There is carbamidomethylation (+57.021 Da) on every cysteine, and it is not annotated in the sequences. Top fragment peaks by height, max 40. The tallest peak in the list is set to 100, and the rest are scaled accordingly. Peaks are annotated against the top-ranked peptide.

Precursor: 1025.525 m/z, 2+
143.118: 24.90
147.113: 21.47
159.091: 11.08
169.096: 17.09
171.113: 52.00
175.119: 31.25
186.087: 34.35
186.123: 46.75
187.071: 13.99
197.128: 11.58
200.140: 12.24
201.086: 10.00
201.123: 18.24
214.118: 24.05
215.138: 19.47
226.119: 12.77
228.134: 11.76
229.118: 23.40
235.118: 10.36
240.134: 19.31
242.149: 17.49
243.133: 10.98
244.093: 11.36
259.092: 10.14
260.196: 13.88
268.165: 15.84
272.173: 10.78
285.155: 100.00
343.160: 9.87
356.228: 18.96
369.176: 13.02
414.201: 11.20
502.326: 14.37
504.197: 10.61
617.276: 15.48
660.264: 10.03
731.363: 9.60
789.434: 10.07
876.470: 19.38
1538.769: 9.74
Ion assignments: y1 +K 147.113; y2 +I 260.196; y4 +EI 502.326; y7 +SAE 789.434; y8 +S 876.470; b2 +VA 171.113; b3 +N 285.155; a2 143.118; internal EGG 244.093; internal NVE 343.160; internal ANVE 414.201
Peptide: VANVEGGGEFTISSAEEIIK - 0.90
PTMs: none | Formula: C89H144N22O33 | Theoretical neutral mass: 2049.0266 Da | Backbone bonds with an ion: 7 of 19 | Residues the ladder does not order: V1-A2, V4-I12, S14-E16, E17-I18

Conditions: Proteolytic enzyme: trypsin. Fragmented using HCD.